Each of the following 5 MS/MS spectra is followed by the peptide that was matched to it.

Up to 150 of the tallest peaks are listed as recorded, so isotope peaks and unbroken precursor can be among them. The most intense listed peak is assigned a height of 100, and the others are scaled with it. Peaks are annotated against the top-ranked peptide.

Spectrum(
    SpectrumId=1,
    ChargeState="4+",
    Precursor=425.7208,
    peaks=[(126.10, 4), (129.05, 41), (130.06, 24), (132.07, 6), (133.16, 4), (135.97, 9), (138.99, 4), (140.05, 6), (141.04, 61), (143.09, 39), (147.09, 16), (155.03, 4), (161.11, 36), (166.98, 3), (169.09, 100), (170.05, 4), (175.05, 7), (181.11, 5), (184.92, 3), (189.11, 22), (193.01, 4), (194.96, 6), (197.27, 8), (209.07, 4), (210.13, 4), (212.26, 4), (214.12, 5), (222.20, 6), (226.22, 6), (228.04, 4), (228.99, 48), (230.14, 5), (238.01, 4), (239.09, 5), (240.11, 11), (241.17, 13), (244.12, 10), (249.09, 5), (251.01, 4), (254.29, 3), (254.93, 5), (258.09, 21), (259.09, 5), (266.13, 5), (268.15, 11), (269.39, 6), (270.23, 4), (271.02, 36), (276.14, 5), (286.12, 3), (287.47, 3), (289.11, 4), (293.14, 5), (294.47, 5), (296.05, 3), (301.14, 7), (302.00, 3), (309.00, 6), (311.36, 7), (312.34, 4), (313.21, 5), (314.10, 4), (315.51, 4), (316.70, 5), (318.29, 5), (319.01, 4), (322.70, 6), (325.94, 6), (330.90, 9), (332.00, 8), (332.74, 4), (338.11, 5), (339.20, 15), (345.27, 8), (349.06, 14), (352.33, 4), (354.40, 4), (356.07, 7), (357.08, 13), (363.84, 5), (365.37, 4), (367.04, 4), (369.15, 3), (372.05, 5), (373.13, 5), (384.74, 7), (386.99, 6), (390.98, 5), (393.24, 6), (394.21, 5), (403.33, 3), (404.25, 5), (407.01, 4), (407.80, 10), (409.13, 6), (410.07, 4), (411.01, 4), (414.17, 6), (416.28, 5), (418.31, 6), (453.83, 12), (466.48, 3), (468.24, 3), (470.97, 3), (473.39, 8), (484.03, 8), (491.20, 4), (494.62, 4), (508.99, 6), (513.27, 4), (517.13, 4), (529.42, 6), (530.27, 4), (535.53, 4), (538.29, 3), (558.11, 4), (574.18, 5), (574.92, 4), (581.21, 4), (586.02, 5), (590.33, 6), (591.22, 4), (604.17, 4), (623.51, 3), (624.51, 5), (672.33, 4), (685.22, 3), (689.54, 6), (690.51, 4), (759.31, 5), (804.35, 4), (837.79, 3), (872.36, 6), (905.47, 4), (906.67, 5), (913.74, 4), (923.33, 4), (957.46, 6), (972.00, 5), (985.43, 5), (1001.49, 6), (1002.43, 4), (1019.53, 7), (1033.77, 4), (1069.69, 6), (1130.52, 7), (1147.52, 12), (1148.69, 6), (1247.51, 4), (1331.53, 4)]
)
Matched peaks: y1 = 147.09 | y2 = 276.14 | y3 = 404.25 | y6 = 804.35 | y7 = 905.47 | y9 = 1147.52 | b2 = 189.11 | b3 = 286.12 | b4 = 357.08 | y1-H2O = 129.05 | b3-H2O = 268.15 | a2 = 161.11 | a3 or y2-H2O = 258.09 | b4-H2O or y8-H2O+++ = 339.20 | y9 M+1 = 1148.69
Best match: STPAPVNQTDREKEK
Posterior probability: 99%
Runners-up: -
Bonds covered: 9 of 14

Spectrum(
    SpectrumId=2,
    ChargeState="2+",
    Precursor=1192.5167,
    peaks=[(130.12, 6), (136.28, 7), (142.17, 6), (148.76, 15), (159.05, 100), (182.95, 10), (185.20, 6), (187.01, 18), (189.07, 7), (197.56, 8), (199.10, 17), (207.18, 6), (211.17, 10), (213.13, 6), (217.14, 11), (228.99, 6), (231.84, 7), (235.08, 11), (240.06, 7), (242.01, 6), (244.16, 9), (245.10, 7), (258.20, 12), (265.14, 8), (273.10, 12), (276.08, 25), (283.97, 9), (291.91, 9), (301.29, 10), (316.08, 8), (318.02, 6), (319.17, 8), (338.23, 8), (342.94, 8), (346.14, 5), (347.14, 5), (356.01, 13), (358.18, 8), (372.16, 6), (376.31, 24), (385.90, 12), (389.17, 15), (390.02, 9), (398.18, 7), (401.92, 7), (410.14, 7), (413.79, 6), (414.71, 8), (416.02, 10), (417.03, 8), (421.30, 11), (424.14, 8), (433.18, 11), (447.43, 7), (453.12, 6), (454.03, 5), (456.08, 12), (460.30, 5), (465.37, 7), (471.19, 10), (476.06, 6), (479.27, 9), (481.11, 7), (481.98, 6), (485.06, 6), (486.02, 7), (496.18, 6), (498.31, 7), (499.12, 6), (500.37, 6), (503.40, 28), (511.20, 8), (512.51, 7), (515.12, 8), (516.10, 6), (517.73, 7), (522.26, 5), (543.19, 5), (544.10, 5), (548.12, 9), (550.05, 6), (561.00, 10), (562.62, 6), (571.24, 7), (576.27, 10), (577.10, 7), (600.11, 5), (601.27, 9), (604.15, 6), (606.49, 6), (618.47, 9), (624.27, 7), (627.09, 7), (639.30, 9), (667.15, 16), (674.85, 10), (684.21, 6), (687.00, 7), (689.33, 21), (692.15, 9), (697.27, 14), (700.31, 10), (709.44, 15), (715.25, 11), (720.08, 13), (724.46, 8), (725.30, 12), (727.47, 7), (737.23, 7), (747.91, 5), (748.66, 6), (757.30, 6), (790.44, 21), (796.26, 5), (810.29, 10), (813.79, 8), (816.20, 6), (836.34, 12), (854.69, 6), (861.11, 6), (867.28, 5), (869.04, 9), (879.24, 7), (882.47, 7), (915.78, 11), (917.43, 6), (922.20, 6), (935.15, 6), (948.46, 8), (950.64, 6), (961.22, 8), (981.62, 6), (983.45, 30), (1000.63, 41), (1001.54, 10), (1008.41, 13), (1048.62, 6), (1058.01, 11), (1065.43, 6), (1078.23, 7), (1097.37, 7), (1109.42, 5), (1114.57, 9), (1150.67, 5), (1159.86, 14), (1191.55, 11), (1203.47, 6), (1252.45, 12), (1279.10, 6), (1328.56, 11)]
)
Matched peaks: y2 = 276.08 | y3 = 389.17 | y4 = 503.40 | y5 = 618.47 | y6 = 689.33 | y7 = 790.44 | y9 = 1000.63 | y10 = 1114.57 | b2 = 235.08 | b3 = 421.30 | b5 = 667.15 | b6 = 796.26 | y1-NH3 = 130.12 | y2-H2O = 258.20 | y3-NH3 = 372.16 | y5-NH3 = 601.27 | y9-NH3 = 983.45 | b2-H2O = 217.14 | b10-H2O = 1252.45 | a2 = 207.18 | a5 = 639.30 | Imm-W = 159.05 | y9 M+1 = 1001.54
Best match: YAWMDEEEDTNPLTADNLEK
Posterior probability: 99%
Runners-up: -
Bonds covered: 12 of 19
Taxon: Rattus norvegicus

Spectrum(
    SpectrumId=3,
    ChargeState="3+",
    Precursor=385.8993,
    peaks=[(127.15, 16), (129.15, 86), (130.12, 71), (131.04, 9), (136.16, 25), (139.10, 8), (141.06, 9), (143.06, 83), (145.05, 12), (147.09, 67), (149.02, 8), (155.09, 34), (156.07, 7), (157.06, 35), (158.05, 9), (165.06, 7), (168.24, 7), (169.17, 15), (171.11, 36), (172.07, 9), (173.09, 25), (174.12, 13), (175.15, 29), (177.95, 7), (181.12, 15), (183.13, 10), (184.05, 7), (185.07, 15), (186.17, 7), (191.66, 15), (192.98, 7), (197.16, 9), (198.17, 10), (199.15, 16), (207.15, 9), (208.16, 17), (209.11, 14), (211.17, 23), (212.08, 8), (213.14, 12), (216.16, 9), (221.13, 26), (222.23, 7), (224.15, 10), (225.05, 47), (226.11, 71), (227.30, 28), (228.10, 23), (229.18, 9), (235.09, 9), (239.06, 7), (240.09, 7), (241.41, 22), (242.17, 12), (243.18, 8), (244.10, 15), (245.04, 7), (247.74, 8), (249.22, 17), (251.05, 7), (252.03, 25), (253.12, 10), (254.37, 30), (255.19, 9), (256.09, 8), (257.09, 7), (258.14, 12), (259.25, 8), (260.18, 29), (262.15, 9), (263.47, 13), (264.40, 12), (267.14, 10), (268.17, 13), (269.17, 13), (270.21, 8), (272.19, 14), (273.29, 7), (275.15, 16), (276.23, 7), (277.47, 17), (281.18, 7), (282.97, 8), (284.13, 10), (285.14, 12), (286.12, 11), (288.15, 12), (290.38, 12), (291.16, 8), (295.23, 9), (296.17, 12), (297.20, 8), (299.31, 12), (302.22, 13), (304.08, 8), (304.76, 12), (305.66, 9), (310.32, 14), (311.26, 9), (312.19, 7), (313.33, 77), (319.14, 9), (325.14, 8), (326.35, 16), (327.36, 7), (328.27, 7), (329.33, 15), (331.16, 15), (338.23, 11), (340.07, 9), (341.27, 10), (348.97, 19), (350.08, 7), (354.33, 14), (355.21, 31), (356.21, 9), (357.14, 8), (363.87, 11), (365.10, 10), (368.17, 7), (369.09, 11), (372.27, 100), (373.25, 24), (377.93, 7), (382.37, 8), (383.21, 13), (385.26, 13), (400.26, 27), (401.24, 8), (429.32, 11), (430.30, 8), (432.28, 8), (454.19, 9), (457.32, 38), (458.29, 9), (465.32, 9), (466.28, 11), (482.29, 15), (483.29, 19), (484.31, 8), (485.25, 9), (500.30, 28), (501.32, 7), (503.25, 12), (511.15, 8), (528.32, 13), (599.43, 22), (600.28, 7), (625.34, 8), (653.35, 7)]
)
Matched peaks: y1 = 147.09 | y2 = 260.18 | y3 = 331.16 | y4 = 432.28 | y5 = 503.25 | b2 = 285.14 | b2++ = 143.06 | b3 = 400.26 | b4 = 457.32 | b6 = 653.35 | a3 = 372.27 | a1 or y1-H2O = 129.15 | b3 M+1 = 401.24 | b4 M+1 = 458.29
Best match: RKDGPVATALK
Posterior probability: 99%
Runners-up: -
Bonds covered: 8 of 10
Taxon: Rattus norvegicus

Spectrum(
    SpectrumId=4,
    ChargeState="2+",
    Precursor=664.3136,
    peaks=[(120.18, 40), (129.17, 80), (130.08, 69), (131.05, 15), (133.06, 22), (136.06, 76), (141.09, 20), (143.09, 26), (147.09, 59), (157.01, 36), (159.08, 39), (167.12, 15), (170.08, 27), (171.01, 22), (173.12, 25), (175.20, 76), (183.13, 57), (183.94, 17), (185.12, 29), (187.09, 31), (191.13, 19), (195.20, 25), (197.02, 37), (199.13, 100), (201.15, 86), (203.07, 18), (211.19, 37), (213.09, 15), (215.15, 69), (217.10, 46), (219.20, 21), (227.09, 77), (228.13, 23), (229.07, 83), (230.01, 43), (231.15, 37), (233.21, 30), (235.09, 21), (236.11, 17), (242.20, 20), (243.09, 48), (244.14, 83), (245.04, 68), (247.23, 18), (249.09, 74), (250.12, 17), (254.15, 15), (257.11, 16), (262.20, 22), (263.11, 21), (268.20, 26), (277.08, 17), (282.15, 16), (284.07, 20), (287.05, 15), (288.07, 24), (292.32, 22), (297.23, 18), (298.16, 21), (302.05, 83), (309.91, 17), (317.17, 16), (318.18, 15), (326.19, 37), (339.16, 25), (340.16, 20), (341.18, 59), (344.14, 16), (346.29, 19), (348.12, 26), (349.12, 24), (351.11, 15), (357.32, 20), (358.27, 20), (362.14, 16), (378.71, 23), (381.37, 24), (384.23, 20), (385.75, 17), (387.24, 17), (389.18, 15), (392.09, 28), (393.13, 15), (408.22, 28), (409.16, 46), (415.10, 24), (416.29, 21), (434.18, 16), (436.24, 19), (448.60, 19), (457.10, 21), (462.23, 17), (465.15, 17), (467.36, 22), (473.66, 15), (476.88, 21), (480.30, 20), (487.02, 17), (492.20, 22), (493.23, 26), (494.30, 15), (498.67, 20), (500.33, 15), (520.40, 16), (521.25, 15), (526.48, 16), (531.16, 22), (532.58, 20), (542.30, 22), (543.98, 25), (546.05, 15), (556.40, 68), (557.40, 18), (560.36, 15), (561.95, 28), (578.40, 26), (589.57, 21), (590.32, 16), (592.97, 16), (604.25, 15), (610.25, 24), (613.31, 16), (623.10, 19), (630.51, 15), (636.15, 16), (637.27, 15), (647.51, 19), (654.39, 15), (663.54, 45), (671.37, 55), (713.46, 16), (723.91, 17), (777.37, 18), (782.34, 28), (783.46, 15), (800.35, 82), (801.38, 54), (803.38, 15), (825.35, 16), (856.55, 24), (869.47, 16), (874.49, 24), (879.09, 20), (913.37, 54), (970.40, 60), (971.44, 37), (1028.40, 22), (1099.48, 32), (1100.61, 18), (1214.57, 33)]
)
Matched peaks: y1 = 175.20 | y2 = 262.20 | y3 = 409.16 | y4 = 556.40 | y5 = 671.37 | y6 = 800.35 | y7 = 913.37 | y8 = 970.40 | y9 = 1099.48 | y10 = 1214.57 | b2 = 229.07 | b3 = 358.27 | b4 = 415.10 | y1-H2O = 157.01 | y6-H2O = 782.34 | a2 = 201.15 | Imm-F = 120.18 | y4 M+1 = 557.40 | y6-H2O M+1 = 783.46 | y6 M+1 = 801.38 | y8 M+1 = 971.44 | y9 M+1 = 1100.61
Best match: LDEGLEDFFSR
Posterior probability: 99%
Runners-up: -
Bonds covered: 10 of 10

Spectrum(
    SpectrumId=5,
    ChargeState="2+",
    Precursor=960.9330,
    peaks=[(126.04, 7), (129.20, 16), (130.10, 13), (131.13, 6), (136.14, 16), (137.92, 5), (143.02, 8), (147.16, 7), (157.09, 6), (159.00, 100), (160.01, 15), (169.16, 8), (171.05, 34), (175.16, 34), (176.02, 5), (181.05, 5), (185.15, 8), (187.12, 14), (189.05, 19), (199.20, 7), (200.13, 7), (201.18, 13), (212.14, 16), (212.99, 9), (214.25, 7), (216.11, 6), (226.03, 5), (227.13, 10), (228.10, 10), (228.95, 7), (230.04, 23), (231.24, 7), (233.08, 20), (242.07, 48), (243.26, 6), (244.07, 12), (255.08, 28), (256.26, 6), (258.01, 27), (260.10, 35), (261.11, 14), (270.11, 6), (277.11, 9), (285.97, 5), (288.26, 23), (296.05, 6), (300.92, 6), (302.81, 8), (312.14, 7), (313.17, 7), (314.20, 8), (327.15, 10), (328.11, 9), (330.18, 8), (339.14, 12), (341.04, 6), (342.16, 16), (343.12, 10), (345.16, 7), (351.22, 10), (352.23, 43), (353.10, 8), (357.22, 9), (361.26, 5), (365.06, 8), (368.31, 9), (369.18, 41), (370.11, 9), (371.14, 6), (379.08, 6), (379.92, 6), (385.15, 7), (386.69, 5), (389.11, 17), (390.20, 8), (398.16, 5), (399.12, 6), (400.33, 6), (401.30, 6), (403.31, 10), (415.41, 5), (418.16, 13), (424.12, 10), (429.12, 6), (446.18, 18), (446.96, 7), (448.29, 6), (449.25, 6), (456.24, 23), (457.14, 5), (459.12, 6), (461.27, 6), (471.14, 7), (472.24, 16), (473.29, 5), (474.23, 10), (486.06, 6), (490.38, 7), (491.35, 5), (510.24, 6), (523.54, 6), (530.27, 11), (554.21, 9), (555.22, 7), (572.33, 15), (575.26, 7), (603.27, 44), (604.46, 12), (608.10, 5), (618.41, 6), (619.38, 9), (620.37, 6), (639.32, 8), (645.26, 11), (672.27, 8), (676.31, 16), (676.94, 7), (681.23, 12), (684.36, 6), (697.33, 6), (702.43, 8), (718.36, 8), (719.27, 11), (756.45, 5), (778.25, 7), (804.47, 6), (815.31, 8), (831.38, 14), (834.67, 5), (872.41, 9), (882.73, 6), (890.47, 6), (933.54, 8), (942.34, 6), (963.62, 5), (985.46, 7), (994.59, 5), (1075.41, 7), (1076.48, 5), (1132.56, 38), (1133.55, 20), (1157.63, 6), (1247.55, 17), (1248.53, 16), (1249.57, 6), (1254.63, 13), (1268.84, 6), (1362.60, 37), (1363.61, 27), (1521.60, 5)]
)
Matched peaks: y1 = 175.16 | y3 = 369.18 | y4 = 456.24 | y5 = 603.27 | y6 = 718.36 | y7 = 831.38 | y9 = 1075.41 | y10 = 1132.56 | y11 = 1247.55 | y12 = 1362.60 | b2 = 189.05 | b3 = 260.10 | b4 = 446.18 | y1-H2O = 157.09 | y2-NH3 = 255.08 | y3-H2O = 351.22 | b2-H2O = 171.05 | b3-H2O = 242.07 | a4 = 418.16 | Imm-W = 159.00 | y3 M+1 = 370.11 | y4 M+1 = 457.14 | y5 M+1 = 604.46 | y9 M+1 = 1076.48 | y10 M+1 = 1133.55 | y11 M+1 = 1248.53 | y12 M+1 = 1363.61
Best match: TSAWLDDGDELDFSPPR
Posterior probability: 99%
Runners-up: -
Bonds covered: 13 of 16
Taxon: Rattus norvegicus

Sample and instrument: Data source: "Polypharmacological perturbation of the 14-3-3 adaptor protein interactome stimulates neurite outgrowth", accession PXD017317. Sample organism: Rattus norvegicus. Digestion enzyme: trypsin. Instrument used: Orbitrap Fusion. Fragment tolerance: 0.5 m/z.